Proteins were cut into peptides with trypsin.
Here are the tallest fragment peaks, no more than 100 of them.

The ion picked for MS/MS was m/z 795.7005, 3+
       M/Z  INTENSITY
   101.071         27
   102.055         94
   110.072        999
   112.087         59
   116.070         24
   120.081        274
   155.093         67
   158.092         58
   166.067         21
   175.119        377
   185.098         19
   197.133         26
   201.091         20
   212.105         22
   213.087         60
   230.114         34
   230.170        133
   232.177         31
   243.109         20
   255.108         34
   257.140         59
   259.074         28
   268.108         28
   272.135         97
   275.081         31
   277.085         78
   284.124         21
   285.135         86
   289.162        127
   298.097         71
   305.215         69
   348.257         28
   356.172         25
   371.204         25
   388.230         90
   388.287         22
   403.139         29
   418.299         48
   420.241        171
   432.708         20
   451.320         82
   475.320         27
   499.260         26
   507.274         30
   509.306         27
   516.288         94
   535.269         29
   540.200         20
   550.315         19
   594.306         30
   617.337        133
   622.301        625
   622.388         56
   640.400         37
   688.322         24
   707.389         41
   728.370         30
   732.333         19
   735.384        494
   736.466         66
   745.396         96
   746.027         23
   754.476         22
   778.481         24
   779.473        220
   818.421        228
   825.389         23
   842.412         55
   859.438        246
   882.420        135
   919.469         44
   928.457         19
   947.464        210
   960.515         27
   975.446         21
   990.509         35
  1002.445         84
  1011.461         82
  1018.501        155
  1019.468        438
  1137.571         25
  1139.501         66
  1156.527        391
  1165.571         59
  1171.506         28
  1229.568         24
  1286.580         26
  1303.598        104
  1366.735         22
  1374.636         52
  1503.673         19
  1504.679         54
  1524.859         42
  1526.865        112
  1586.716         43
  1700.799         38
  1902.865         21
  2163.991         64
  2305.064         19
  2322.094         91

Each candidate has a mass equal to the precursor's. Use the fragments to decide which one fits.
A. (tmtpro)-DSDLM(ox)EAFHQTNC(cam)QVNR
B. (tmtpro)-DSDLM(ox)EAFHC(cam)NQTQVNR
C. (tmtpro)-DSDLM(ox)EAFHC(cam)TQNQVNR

B ((tmtpro)-DSDLM(ox)EAFHC(cam)NQTQVNR). The number of matched b and y ions is 16 for A, 19 for B and 17 for C.

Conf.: 0.99
Assignments:
y(1): 175.12
y(2): 289.16
y(3): 388.23
y(4): 516.29
y(5): 617.34
y(6): 745.40
y(7): 859.44
y(8): 1019.47
y(9): 1156.53
y(10): 1303.60
y(11): 1374.64
y(12): 1503.67
b(1): 420.24
b(2): 507.27
b(3): 622.30
b(4): 735.38
b(5): 882.42
b(6): 1011.46
b(8): 1229.57
y(1)-NH3: 158.09
y(2)-NH3: 272.14
y(3)-NH3: 371.20
y(4)-NH3: 499.26
y(6)-NH3: 728.37
y(7)-NH3: 842.41
y(8)-NH3: 1002.45
y(9)-NH3: 1139.50
y(10)-NH3: 1286.58
y(13)-CH4SO: 1586.72
b(5)-CH4SO: 818.42
b(6)-CH4SO: 947.46
b(7)-CH4SO: 1018.50
b(8)-CH4SO: 1165.57
a(3): 594.31
a(4): 707.39
internal-QT-H2O: 212.11
internal-QT: 230.11
internal-NQ: 243.11
internal-FH-CO: 257.14
internal-M(ox)E-H2O: 259.07
internal-C(cam)N: 275.08
internal-M(ox)E: 277.09
internal-FH: 285.14
internal-HC(cam): 298.10
internal-AFH: 356.17
internal-C(cam)NQ: 403.14
internal-HC(cam)NQ: 540.20
imm(Q): 101.07
imm(E): 102.06
imm(H): 110.07
imm(R-NH3): 112.09
imm(F): 120.08
whole tag: 305.22